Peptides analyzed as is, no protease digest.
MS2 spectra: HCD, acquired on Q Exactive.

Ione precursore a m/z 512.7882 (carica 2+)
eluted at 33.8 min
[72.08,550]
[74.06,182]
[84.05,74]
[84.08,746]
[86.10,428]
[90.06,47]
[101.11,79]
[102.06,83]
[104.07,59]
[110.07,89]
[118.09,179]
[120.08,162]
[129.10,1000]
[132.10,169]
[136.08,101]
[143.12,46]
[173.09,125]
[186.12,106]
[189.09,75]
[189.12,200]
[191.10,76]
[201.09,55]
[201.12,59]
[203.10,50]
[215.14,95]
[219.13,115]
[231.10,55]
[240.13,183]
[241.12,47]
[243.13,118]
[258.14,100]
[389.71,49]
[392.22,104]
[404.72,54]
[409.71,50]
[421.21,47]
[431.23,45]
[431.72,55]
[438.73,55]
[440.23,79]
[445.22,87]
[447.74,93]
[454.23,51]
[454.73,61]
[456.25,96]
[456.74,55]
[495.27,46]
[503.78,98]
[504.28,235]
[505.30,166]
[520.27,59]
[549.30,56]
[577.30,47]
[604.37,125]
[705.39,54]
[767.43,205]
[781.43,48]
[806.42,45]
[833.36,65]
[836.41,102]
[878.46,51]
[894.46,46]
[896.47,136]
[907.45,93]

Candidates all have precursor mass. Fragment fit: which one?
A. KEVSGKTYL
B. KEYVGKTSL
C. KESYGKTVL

Option: B; peptide: KEYVGKTSL. Ion types: b and y; matched: 4 for A, 11 for B and 4 for C.

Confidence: very high, 99%
Fragment annotation: 72.08 immonium V | 74.06 immonium T | 84.05 immonium E-H2O | 84.08 immonium K-NH3 | 86.10 immonium L/I | 101.11 a1 | 102.06 immonium E | 132.10 y1 | 136.08 immonium Y | 201.12 y2-H2O | 219.13 y2 | 240.13 b2-H2O | 241.12 b2-NH3 | 258.14 b2 | 421.21 b3 | 438.73 b8-NH3++ | 503.78 parent-H2O++ | 504.28 parent-NH3++ | 505.30 y5 | 520.27 b4 | 549.30 a5 | 577.30 b5 | 604.37 y6 | 705.39 b6 | 767.43 y7 | 878.46 y8-H2O | 896.47 y8